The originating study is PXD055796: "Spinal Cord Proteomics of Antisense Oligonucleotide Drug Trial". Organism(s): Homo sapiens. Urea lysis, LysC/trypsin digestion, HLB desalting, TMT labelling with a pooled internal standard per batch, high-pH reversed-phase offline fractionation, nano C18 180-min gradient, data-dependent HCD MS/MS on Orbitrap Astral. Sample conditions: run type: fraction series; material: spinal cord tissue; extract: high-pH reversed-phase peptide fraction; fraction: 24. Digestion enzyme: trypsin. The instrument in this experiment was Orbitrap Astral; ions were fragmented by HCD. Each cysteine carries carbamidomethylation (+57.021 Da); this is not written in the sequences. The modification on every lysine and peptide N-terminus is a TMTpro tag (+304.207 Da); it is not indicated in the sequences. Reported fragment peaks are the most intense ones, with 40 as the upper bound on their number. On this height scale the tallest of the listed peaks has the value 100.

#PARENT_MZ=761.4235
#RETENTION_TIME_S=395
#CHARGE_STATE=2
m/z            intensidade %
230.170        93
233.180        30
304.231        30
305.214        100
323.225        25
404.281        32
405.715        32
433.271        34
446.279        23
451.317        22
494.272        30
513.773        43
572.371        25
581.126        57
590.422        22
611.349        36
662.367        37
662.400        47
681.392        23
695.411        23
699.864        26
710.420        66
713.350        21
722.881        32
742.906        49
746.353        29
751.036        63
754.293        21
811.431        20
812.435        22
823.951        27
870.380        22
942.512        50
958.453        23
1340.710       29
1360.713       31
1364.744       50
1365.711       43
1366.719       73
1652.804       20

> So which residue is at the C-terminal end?
Lysine (K).

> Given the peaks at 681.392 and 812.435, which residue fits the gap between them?
The match is methionine (M): gap 131.043, residue mass 131.040.

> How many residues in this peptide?
Residue count: 8.

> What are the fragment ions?
y1 at 451.317; y2 at 611.349; y3 at 710.420; y5 at 942.512; b2 at 433.271; b4 at 681.392; b5 at 812.435; intact tag at 305.214

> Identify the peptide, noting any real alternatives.
#1 GAFTMVCK: firm, 99%

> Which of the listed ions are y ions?
y1, y2, y3 and y5.

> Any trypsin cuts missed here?
None were missed.

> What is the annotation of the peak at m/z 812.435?
Peak at m/z 812.435, assigned b5: the first 5 residues (GAFTM), charge 1+.